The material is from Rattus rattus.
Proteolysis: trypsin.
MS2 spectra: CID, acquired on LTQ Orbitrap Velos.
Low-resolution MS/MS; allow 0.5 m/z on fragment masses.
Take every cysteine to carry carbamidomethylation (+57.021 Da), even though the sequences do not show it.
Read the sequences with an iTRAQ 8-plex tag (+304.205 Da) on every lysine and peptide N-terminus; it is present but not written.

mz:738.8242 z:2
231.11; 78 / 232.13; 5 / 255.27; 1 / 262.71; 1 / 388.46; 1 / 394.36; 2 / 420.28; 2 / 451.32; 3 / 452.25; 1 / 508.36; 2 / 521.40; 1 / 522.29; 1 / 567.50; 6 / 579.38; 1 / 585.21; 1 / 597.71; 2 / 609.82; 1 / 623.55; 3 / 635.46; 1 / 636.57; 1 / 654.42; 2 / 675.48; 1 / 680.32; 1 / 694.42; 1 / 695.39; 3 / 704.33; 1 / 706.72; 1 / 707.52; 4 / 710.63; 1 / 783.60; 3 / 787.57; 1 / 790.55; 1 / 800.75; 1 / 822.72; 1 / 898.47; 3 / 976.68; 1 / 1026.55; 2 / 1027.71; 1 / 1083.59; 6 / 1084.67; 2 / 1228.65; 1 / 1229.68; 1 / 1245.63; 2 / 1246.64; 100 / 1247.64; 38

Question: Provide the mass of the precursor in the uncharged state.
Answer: 1475.634 Da, found by subtracting 1.00728 from the m/z and multiplying the difference by 2.

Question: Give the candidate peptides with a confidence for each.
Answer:
1) DFSEDQGYPD 0.99

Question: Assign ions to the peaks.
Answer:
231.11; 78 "y2" / 232.13; 5 "?" / 255.27; 1 "?" / 262.71; 1 "?" / 388.46; 1 "?" / 394.36; 2 "?" / 420.28; 2 "?" / 451.32; 3 "y4" / 452.25; 1 "y4 iso1" / 508.36; 2 "?" / 521.40; 1 "?" / 522.29; 1 "?" / 567.50; 6 "b2" / 579.38; 1 "?" / 585.21; 1 "?" / 597.71; 2 "?" / 609.82; 1 "?" / 623.55; 3 "?" / 635.46; 1 "?" / 636.57; 1 "?" / 654.42; 2 "?" / 675.48; 1 "?" / 680.32; 1 "?" / 694.42; 1 "?" / 695.39; 3 "?" / 704.33; 1 "?" / 706.72; 1 "?" / 707.52; 4 "?" / 710.63; 1 "?" / 783.60; 3 "b4" / 787.57; 1 "?" / 790.55; 1 "?" / 800.75; 1 "?" / 822.72; 1 "?" / 898.47; 3 "b5" / 976.68; 1 "?" / 1026.55; 2 "b6" / 1027.71; 1 "b6 iso1" / 1083.59; 6 "b7" / 1084.67; 2 "b7 iso1" / 1228.65; 1 "?" / 1229.68; 1 "?" / 1245.63; 2 "?" / 1246.64; 100 "b8" / 1247.64; 38 "b8 iso1"

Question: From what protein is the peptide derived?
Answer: Neuroendocrine protein 7B2 (Scg5, P27682, Rattus norvegicus), residues 104 to 113.

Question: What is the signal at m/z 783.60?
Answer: The ion b4 gives the peak at m/z 783.60; it corresponds to the first 4 residues (DFSE), charge 1+.

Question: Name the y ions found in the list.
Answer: y2 and y4.

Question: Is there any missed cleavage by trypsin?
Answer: Zero missed sites.